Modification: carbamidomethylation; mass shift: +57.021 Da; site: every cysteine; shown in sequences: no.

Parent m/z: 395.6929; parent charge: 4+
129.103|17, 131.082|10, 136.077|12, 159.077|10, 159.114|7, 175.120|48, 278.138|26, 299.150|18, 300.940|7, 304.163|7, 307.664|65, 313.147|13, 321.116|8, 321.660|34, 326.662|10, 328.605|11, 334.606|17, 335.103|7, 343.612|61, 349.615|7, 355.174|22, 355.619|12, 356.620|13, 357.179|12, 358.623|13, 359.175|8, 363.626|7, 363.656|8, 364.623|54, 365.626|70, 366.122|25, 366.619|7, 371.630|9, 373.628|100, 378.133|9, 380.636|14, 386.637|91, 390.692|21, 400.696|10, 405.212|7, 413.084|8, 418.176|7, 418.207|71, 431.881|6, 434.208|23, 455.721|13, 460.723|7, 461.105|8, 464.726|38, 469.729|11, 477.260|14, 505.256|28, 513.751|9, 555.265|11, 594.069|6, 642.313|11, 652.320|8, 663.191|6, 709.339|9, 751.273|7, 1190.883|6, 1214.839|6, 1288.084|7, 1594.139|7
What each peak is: y1 175.120 | y2 304.163 | y4 418.207 | y5 555.265 | y5(2+) 278.138 | y6 652.320 | y6(2+) 326.662 | y7 709.339 | y7(2+) 355.174 | y8(2+) 390.692 | y9(2+) 434.208 | y10(2+) 469.729 | y11(3+) 359.175 | b4 505.256 | b5 642.313 | b5(2+) 321.660 | b6(2+) 357.179 | b7(2+) 400.696 | b9(2+) 464.726 | y10-H2O(2+) 460.723 | b5-NH3(2+) 313.147 | b9-H2O(2+) 455.721 | a4 477.260 | immonium Y 136.077
Hits:
- YRGQHASAGPHGGER (confidence 0.99)
Chemical formula: C65H98N26O21 | Theoretical neutral mass: 1578.7400 Da | Mass error: +1.6 ppm | Matched intensity: 38% | Cleavages seen: 10 of 14 | Protein's organism: Trichoplusia ni | Neutral mass: 1578.742 Da

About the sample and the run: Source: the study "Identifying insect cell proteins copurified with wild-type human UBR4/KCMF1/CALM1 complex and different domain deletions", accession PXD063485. This sample is of Trichoplusia ni origin. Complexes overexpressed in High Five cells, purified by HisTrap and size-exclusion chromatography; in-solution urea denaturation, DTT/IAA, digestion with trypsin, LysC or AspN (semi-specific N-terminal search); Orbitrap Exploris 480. The sample: strain: High Five cells; material: purified recombinant human UBR4/KCMF1/CALM1 complex with copurified insect proteins; extract: HisTrap affinity and size-exclusion purification. Protein cleavage by trypsin. Mass spectrometer: Orbitrap Exploris 480. Fragmentation method: HCD.